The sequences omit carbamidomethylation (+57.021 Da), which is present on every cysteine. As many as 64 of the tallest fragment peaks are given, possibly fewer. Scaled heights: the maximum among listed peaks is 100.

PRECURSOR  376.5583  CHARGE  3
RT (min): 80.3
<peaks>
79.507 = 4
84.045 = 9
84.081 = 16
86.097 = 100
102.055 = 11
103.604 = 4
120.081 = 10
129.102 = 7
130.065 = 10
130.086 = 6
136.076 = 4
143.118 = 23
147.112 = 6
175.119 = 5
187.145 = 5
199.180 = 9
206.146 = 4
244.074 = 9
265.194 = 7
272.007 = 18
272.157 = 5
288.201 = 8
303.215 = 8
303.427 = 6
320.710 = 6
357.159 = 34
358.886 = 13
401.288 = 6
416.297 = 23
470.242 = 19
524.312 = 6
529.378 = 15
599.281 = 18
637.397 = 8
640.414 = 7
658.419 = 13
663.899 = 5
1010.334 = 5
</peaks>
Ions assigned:
* 175.119 = y1
* 303.215 = y2
* 416.297 = y3
* 529.378 = y4
* 265.194 = y4++
* 658.419 = y5
* 470.242 = b5
* 599.281 = b6
* 640.414 = y5-H2O
* 320.710 = y5-H2O++
* 84.045 = immonium E-H2O
* 84.081 = immonium K-NH3
* 86.097 = immonium L/I
* 102.055 = immonium E
Possible identities: {"GAINNELIKR": 0.90}
Formula: C48H86N16O15 | Precursor error: +6.4 ppm | Share of listed intensity explained: 54% | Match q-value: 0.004 | Protein: Fe-S oxidoreductase (BATR1942_13025, A0ABN3ZD83) | Peptide ends: one end was not made by the enzyme

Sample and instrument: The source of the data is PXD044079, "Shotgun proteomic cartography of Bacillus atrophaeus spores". Species of origin: Bacillus atrophaeus ATCC 9372. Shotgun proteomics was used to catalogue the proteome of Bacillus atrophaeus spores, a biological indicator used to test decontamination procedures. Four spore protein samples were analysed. The sample: strain: ATCC 9372; material: spores; extract: SDS-PAGE single band, trypsin digest. Enzyme: trypsin. Instrument = Q Exactive HF.